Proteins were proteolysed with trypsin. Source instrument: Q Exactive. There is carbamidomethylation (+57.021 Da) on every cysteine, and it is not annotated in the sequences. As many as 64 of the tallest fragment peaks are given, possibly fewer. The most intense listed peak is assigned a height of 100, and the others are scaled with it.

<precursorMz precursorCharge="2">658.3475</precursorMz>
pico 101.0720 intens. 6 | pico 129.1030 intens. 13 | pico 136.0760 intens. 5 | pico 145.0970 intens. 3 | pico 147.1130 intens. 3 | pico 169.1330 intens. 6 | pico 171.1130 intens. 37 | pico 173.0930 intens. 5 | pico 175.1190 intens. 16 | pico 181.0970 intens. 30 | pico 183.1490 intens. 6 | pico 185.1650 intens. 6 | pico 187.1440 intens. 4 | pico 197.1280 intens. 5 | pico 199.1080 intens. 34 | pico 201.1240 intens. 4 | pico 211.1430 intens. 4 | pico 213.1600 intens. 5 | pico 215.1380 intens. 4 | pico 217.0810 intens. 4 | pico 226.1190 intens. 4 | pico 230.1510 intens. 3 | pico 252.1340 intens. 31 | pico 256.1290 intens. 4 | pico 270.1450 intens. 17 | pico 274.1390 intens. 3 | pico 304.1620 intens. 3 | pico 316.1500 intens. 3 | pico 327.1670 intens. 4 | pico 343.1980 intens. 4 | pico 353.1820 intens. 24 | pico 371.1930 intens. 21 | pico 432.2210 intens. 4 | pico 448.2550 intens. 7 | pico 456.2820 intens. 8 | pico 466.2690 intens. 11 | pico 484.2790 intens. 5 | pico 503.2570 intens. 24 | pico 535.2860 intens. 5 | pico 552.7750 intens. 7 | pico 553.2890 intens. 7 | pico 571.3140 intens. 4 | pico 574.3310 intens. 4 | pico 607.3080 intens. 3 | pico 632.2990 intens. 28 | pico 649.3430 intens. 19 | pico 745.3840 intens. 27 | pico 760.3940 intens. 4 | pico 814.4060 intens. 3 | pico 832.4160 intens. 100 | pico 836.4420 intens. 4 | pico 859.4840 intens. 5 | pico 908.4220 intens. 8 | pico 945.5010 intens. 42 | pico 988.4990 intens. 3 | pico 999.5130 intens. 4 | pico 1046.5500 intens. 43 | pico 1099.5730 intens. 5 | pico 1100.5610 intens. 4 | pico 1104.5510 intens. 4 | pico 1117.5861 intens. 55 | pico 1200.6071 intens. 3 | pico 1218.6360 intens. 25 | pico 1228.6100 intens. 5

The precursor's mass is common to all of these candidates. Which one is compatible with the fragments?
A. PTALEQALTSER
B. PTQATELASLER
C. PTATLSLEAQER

C - PTATLSLEAQER.

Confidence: very high
Fragment assignments:
mz,ion
175.1190,y1 +R
304.1620,y2 +E
432.2210,y3 +Q
503.2570,y4 +A
632.2990,y5 +E
745.3840,y6 +L
832.4160,y7 +S
945.5010,y8 +L
1046.5500,y9 +T
1117.5861,y10 +A
1218.6360,y11 +T
199.1080,b2 +PT
270.1450,b3 +A
371.1930,b4 +T
484.2790,b5 +L
571.3140,b6 +S
814.4060,y7-H2O
1099.5730,y10-H2O
1100.5610,y10-NH3
181.0970,b2-H2O
252.1340,b3-H2O
353.1820,b4-H2O
466.2690,b5-H2O
171.1130,a2
343.1980,a4
456.2820,a5
649.3430,p-H2O^2+
145.0970,internal TA-CO
173.0930,internal TA
187.1440,internal TL-CO
197.1280,internal TL-H2O
201.1240,internal LS
215.1380,internal TL
256.1290,internal TAT-H2O
274.1390,internal TAT
101.0720,imm. Q